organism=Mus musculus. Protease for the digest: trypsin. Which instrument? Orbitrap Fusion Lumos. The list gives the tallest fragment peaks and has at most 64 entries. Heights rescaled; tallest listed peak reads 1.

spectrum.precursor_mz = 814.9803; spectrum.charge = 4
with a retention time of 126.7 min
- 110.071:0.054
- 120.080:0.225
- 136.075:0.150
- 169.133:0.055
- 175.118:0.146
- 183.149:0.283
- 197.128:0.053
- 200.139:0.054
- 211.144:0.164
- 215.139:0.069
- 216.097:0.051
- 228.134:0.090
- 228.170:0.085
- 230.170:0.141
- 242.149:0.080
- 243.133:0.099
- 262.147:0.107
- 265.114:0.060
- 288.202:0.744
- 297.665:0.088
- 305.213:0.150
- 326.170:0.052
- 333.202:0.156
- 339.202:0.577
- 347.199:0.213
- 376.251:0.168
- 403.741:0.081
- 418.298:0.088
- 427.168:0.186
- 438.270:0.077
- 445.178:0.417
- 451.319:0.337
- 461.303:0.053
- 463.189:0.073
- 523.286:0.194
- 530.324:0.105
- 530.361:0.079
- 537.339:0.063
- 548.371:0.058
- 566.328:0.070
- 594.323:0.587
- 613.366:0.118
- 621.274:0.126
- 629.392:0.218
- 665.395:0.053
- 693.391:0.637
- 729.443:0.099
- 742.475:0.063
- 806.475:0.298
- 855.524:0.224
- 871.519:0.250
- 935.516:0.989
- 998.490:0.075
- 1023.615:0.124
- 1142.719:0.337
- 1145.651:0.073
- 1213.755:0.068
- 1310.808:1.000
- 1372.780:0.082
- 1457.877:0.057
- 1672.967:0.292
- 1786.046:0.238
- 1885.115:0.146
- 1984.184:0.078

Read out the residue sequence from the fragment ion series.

Taking the precursor at m/z 814.9803 with its charge of 4+, we get a neutral mass of 3255.892 Da.

y ions, from the C-terminus, starting at water plus a proton (19.018):
y1 175.118: +156.100 = R
y2 288.202: +113.084 = L/I
y? 613.366: +325.164 = an open gap
y? 1142.719: +529.353 = a gap (could be K(+304.21) + P, in either order)
y? 1213.755: +71.036 = A
y? 1310.808: +97.053 = P
y? 1457.877: +147.069 = F
y? 1672.967: +215.090 = a gap (could be N + T, or Q + S, in either order)
y? 1786.046: +113.079 = L/I
y? 1885.115: +99.069 = V
y? 1984.184: +99.069 = V
Final y -> MH+: 1272.72 = an open gap

b ladder as read from the N-terminus, with a proton (1.007) as the base:
b1 376.251: +375.244 = A with the terminal +304.21
b2 523.286: +147.035 = M(+15.99)
b3 594.323: +71.037 = A
b4 693.391: +99.068 = V
b5 806.475: +113.084 = L/I
b6 935.516: +129.041 = E
b8 1145.651: +210.135 = a gap (could be L/I + P, in either order)
b10 1372.780: +227.129 = a gap (could be A + R, or L/I + N, or Q + V, in either order)

Across the two ladders, b 1145.651 to the complement of y 1984.184: 128.07 = Q

From these steps alone: [+304.2071]-AM[+15.9949]AVLE{210.135}QVVL{215.090}FPA{529.353}{325.164}LR. Each L may be isoleucine.

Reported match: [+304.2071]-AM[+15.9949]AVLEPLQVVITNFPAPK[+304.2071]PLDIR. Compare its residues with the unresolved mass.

- PL: calculated 210.137, observed 210.135
- TN: calculated 215.091, observed 215.090
- PK[+304.2071]: calculated 529.355, observed 529.353
- PLD: calculated 325.164, observed 325.164
Its calculated mass is 3255.891 Da, and the precursor gives 3255.892.

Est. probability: 99%
Annotated peaks:
F immonium	120.080
y1+	175.118
internal-PL-CO	183.149
internal-IT-H2O	197.128
internal-QV-CO	200.139
internal-PL	211.144
internal-IT	215.139
internal-TN	216.097
internal-QV	228.134
internal-LQ	242.149
internal-LE	243.133
y2+	288.202
whole tag	305.213
internal-PLD	326.170
internal-PLQ	339.202
b1+	376.251
internal-PLQV	438.270
b2+	523.286
b3-CH4SO+	530.324
internal-PK[+304.2071]	530.361
internal-PLQVV	537.339
a3+	566.328
b3+	594.323
y5+	613.366
b4-CH4SO+	629.392
a4+	665.395
b4+	693.391
y10++	729.443
b5-CH4SO+	742.475
b5+	806.475
internal-PK[+304.2071]PLD	855.524
b6-CH4SO+	871.519
b6+	935.516
y7+	1142.719
b8+	1145.651
y8+	1213.755
y9+	1310.808
b10+	1372.780
y10+	1457.877
y12+	1672.967
y13+	1786.046
y14+	1885.115
y15+	1984.184